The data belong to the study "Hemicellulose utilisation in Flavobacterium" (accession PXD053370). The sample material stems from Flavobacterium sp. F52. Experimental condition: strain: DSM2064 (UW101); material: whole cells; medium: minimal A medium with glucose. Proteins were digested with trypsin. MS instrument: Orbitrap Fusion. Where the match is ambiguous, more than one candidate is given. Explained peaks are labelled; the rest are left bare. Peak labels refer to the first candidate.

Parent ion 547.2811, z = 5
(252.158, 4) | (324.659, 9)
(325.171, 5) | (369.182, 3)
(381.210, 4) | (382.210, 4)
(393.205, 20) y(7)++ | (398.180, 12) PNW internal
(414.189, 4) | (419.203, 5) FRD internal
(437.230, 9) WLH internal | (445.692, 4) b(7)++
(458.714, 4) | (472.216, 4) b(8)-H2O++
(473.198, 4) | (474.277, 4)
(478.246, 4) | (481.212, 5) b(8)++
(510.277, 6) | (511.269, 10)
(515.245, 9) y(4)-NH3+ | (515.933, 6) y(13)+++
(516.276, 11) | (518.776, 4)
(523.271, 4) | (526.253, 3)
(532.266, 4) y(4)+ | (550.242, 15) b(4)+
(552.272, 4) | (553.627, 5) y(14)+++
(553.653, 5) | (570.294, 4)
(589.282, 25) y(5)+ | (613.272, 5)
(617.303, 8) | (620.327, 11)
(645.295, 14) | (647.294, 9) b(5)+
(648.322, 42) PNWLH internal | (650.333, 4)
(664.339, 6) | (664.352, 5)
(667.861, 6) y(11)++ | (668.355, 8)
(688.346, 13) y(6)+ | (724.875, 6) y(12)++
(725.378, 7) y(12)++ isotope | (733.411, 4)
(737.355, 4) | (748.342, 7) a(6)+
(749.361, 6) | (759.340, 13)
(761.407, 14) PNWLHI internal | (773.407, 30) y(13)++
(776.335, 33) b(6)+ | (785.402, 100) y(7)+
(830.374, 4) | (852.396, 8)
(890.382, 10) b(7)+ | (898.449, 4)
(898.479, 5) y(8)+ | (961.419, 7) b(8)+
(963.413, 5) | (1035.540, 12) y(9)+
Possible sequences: {"MFRDPENALLPNWLHIPVGYHGR": "secure, 99%"}
Elemental formula: C126H186N36O31S
Calculated mass: 2731.3805 Da
Precursor error: -4.2 ppm
Intensity explained: 67%
From protein: fumarylacetoacetase (NU08_1983, A0A444VZT2)
Position in protein: 149-171
Precursor neutral mass: 2731.369 Da
Order not fixed by the main ion series: M1-D4, W13-L14, Y20-R23